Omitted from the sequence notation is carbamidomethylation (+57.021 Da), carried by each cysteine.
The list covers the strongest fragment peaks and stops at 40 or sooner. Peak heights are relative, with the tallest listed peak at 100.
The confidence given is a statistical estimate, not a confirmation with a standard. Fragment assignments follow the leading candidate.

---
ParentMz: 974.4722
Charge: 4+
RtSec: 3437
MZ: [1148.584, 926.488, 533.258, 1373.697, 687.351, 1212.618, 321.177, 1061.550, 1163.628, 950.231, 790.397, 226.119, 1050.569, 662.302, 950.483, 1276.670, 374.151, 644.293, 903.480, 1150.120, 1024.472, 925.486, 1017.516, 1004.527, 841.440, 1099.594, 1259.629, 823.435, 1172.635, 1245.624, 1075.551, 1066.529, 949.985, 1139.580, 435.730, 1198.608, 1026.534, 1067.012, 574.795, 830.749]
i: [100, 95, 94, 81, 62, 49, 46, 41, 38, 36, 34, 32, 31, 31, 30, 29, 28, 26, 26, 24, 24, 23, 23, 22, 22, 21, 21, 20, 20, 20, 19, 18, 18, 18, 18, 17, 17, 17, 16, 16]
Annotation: y3+ +SSK (321.177) | y5+ +PD (533.258) | y6+ +E (662.302) | y7+ +K (790.397) | y8+ +L (903.480) | y9+ +T (1004.527) | y10+ +G (1061.550) | y11+ +S (1148.584) | y11++ (574.795) | y13+ +PQ (1373.697) | y13++ (687.351) | b3+ +MNQ (374.151) | b8+ (1024.472) | y6-H2O+ (644.293) | b8-H3PO4+ (926.488) | b21-H3PO4++ (1212.618) | parent-H3PO4++++ (949.985) | internal PQ (226.119) | parent-H3PO4++++ M+1 (950.231) | parent-H3PO4++++ M+2 (950.483)
Call: MNQLLS(+79.97)RTPALS(+79.97)PQRPLTTQQPQSGTLKEPDSSK
Est. probability: 70%
Other possibilities: MNQLLS(+79.97)RTPALSPQRPLT(+79.97)TQQPQSGTLKEPDSSK, 10%; MNQLLS(+79.97)RTPALSPQRPLTT(+79.97)QQPQSGTLKEPDSSK, 10%
Organism: Mus musculus

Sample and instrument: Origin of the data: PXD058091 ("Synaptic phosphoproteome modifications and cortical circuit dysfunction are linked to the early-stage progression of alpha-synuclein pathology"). Source species: Mus musculus. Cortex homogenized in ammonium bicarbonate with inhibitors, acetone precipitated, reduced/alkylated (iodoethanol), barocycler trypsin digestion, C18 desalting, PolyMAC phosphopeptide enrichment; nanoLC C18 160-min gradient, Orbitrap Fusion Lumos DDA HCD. Protein digestion was performed with trypsin. Fragmentation: HCD; instrument: Orbitrap Fusion Lumos.